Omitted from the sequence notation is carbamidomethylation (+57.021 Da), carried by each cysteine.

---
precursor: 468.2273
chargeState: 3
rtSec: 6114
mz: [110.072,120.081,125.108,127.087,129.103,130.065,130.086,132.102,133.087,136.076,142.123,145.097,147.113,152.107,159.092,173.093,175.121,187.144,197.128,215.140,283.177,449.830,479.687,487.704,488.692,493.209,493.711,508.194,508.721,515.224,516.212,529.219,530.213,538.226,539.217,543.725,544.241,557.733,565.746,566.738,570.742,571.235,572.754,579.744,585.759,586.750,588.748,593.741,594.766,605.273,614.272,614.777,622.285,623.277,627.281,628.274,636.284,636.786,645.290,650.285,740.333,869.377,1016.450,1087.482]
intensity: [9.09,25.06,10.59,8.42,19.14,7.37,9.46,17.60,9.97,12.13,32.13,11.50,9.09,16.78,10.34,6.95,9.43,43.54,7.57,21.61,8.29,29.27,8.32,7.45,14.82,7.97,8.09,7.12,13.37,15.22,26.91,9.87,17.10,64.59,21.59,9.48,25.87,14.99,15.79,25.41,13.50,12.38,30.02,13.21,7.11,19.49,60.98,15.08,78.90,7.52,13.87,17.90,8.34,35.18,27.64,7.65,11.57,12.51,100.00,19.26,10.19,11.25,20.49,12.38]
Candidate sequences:
* LTTAFEEVWGVI + a potassium ion in place of a proton (+37.956 Da) (site open) (confidence 40%)
Measured neutral mass: 1401.660 Da
What each peak is:
F immonium: 120.081
y1: 132.102
W immonium: 159.092
a2: 187.144
b2-H2O: 197.128
b2: 215.140
y6: 740.333
y7: 869.377
y8: 1016.450
y9: 1087.482

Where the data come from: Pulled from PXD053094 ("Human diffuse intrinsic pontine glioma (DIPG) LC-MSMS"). The sample originates from Homo sapiens. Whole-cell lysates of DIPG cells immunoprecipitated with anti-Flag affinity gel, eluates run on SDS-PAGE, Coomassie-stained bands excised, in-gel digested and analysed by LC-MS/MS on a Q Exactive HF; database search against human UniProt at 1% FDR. Conditions of this sample: material: anti-Flag immunoprecipitate from whole-cell lysate; extract: Flag affinity pull-down, SDS-PAGE gel bands. Peptides were produced with trypsin as the protease. The instrument was Q Exactive HF, and the fragmentation method was HCD.